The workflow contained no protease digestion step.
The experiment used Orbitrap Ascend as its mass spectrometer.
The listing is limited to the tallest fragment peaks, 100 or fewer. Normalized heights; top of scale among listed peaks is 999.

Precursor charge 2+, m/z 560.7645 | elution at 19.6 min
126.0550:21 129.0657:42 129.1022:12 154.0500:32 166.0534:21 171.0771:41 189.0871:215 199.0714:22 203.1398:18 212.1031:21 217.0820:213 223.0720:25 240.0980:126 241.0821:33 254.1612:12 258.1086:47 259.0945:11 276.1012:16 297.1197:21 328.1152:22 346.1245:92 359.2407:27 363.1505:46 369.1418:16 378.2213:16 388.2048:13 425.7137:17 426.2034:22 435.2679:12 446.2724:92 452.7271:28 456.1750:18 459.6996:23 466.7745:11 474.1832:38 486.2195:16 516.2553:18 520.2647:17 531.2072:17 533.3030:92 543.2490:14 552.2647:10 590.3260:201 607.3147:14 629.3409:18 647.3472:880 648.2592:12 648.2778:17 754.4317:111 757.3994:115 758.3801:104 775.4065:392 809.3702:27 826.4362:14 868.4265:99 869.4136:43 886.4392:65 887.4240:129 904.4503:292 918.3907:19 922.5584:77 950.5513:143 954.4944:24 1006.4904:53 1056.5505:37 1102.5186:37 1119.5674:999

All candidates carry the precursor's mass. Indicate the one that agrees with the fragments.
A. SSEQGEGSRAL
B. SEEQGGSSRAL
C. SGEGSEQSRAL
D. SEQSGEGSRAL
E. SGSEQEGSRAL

Answer: B (SEEQGGSSRAL). Per candidate, the matched b and y ions number 5 for A, 16 for B, 5 for C, 8 for D and 5 for E.

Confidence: firm, 99%
Matched peaks: 203.1398 y2; 359.2407 y3; 446.2724 y4; 533.3030 y5; 590.3260 y6; 647.3472 y7; 775.4065 y8; 388.2048 y8(2+); 904.4503 y9; 452.7271 y9(2+); 217.0820 b2; 346.1245 b3; 474.1832 b4; 531.2072 b5; 918.3907 b9; 459.6996 b9(2+); 629.3409 y7-H2O; 757.3994 y8-H2O; 758.3801 y8-NH3; 886.4392 y9-H2O; 887.4240 y9-NH3; 199.0714 b2-H2O; 328.1152 b3-H2O; 456.1750 b4-H2O; 189.0871 a2; 240.0980 internal EQ-H2O; 241.0821 internal EE-H2O; 258.1086 internal EQ; 259.0945 internal EE